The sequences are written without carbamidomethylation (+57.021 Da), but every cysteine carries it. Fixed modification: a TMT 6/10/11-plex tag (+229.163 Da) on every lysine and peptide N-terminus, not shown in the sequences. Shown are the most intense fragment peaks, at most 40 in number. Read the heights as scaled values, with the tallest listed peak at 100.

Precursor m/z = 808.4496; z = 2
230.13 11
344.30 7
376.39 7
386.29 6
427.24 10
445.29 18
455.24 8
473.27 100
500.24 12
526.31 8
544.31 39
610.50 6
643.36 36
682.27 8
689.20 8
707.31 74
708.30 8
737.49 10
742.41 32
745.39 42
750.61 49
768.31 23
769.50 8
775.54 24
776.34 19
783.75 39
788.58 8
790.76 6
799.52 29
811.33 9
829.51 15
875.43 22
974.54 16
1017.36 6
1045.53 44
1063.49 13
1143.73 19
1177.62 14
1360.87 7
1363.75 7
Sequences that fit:
1) NTVVVS[+79.9663]PHPK, probability 0.99
Molecular formula: C64[13C]8H121N16[15N]2O21P
Backbone bonds with an ion: 9 of 9
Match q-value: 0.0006
From protein: DNA helicase MCM9 (MCM9, Q9NXL9)
Observed mass: 1614.885 Da
Order not shown by the fragments: none
Peak labels:
344.30	b1
376.39	y1
427.24	b2-H2O
445.29	b2
455.24	y2-H2O
473.27	y2
526.31	b3-H2O
544.31	b3
610.50	y3
643.36	b4
707.31	y4
708.30	y4 isotope
742.41	b5
799.52	parent-H2O^2
811.33	b6-H3PO4
875.43	y6-H3PO4
974.54	y7-H3PO4
1045.53	b8-H3PO4
1143.73	b8

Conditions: The material is from Homo sapiens. Recorded for this sample: strain: HEK293T; material: cells; extract: phosphopeptide enrichment (Fe-NTA); fraction: 6. Proteins were cut into peptides with trypsin. Run on Orbitrap Fusion Lumos, fragmented with CID. Low-resolution MS/MS; allow 0.5 m/z on fragment masses.